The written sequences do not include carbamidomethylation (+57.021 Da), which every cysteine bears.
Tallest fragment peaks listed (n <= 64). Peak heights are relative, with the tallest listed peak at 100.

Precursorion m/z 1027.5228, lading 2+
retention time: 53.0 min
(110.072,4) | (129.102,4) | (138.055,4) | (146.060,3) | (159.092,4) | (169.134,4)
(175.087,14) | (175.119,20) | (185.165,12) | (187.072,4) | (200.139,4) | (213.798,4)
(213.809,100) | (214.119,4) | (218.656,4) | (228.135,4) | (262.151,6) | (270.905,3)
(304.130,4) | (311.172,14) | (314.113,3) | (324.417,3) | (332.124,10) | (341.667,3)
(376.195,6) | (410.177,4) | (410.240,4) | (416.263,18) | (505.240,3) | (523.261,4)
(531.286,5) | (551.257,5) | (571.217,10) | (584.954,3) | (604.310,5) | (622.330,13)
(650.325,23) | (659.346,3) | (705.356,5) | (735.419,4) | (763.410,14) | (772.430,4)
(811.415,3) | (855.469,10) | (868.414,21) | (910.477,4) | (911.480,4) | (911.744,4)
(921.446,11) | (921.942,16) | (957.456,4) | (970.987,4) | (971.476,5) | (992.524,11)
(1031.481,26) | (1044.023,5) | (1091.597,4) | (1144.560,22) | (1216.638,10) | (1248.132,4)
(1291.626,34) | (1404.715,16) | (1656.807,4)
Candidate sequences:
1. LVGEGGHLFLYYTVENSR (99%)
Modifications: none
Calculated mass: 2053.0269 Da
Error: +2.0 ppm
Explained intensity: 46%
Protein match: Ribosomal oxygenase 1 (RIOX1, Q9H6W3)
Neutral mass: 2053.031 Da
Peak annotations:
y10	1291.626
y8	1031.481
b7	650.325
y9	1144.560
y7	868.414
y1	175.119
y11	1404.715
y16²⁺ iso1	921.942
b8	763.410
a7	622.330
a2	185.165
y16²⁺	921.446
y2	262.151
y3	376.195
y5	604.310
y6	705.356
a8	735.419
immonium H	110.072
b9 iso1	911.480
b9	910.477
y17²⁺	970.987
y4	505.240

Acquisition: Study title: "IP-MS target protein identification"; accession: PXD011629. Sample conditions: material: SDS-PAGE gel band of immunoprecipitate; treatment: immunoprecipitation with monoclonal antibody; extract: antibody pull-down, in-gel digest. For digestion, trypsin was used. The experiment used HCD for fragmentation.